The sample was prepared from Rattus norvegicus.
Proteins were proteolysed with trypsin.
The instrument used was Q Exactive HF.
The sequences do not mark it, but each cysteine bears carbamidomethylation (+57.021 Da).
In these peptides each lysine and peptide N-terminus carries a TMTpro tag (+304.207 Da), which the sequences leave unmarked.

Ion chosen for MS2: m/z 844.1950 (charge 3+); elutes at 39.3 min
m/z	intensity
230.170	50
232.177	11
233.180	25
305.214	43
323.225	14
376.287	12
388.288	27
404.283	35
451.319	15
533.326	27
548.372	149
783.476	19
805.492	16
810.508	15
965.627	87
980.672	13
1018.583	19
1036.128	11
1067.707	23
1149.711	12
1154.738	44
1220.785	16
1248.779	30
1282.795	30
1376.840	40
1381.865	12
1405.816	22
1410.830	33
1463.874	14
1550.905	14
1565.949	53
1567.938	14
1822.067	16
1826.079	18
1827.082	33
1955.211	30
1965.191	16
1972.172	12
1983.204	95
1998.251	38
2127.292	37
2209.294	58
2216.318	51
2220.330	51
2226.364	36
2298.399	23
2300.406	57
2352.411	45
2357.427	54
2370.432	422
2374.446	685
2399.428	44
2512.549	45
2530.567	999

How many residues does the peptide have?
It has 12 residues.

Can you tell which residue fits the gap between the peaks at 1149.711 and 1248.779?
Measured gap 99.068 versus residue mass 99.068: a match to valine (V).

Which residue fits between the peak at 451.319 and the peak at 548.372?
The residue mass of proline (P) is 97.053, which matches the gap of 97.053.

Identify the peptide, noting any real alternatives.
  VEKPSVQSSKPK, very strong, 99%

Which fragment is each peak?
tag ion 305.214, a1 376.287, b1 404.283, y1 451.319, b2 533.326, y2 548.372, y9++ 783.476, b3 965.627, y3 980.672, y4 1067.707, b5 1149.711, y5 1154.738, a6 1220.785, b6 1248.779, y6 1282.795, b7 1376.840, y7 1381.865, b8 1463.874, b9 1550.905, y9 1565.949, a10 1955.211, b10-H2O 1965.191, b10 1983.204, y10 1998.251, y11 2127.292, precursor 2530.567

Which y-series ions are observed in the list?
y1, y2, y3, y4, y5, y6, y7, y9, y10 and y11.

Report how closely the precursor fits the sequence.
The calculated m/z comes out at 844.1952, for an error of -0.2 ppm.

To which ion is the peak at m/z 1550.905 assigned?
m/z: 1550.905 | Ion: b9 | Description: the first 9 residues (VEKPSVQSS), charge 1+